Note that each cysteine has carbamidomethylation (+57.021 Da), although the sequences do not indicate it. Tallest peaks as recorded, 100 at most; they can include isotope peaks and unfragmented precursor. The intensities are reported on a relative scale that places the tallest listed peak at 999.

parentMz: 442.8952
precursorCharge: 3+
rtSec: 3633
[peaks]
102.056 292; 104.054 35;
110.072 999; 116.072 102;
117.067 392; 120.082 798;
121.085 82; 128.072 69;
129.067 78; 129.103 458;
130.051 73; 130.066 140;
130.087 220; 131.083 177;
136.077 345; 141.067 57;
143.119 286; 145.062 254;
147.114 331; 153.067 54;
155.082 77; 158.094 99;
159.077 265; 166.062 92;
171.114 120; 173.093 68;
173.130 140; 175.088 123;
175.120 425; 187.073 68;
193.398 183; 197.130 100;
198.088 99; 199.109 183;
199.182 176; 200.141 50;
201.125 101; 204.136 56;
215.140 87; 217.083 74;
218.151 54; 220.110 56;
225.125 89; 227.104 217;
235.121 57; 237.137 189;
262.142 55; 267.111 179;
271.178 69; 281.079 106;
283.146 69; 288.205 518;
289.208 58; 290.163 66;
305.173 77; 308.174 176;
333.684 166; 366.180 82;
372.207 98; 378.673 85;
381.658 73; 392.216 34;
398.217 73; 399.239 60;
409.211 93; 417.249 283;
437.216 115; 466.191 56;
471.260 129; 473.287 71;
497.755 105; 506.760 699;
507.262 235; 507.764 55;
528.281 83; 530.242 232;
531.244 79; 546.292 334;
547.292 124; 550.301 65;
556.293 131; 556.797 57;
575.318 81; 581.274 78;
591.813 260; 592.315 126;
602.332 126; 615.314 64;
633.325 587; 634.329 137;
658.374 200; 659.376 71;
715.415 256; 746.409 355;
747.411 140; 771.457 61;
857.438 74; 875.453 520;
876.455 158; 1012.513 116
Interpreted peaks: 110.072 (imm(H)); 506.760 (y8²⁺); 633.325 (y5); 875.453 (y7); 288.205 (y2); 175.120 (y1); 117.067 (a2); 746.409 (y6); 546.292 (y4); 102.056 (imm(E)); 143.119 (internal-AV-CO); 417.249 (y3); 159.077 (internal-SA); 591.813 (y10²⁺); 145.062 (b2); 507.262 (y8²⁺ 13C); 237.137 (internal-VH); 267.111 (internal-HQ(+0.98)); 131.083 (internal-SA-CO); 308.174 (internal-AVH); 876.455 (y7 13C); 173.130 (internal-LS-CO); 747.411 (y6 13C); 634.329 (y5 13C); 556.293 (y9²⁺); 592.315 (y10²⁺ 13C); 547.292 (y4 13C); 171.114 (internal-AV); 1012.513 (y8); 437.216 (prec-NH3³⁺); 497.755 (y8-H2O²⁺); 201.125 (internal-LS); 198.088 (b3-H2O); 158.094 (y1-NH3); 528.281 (y4-H2O); 366.180 (internal-VHQ(+0.98)); 581.274 (b6); 217.083 (internal-SE); 857.438 (y7-H2O); 271.178 (y2-NH3); 615.314 (y5-H2O); 399.239 (y3-H2O); 289.208 (y2 13C); 556.797 (y9²⁺ 13C); 141.067 (internal-SA-H2O); 507.764 (y8²⁺ 13C2)
Call: GSAVHQ(+0.98)LSEELR - very strong
PTMs: deamidation on Q6
Molecular formula: C55H91N17O21
Theoretical neutral mass: 1325.6575 Da
Precursor error: +4.7 ppm
Explained intensity: 59%
Organism: Homo sapiens
Measured neutral mass: 1325.664 Da
Residues whose order the peaks leave open: G1-S2

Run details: Organism of origin: Homo sapiens. Sample details: material: saliva; clinical group: healthy; fraction: 6. Enzyme used for proteolysis: trypsin. Fragmentation = HCD.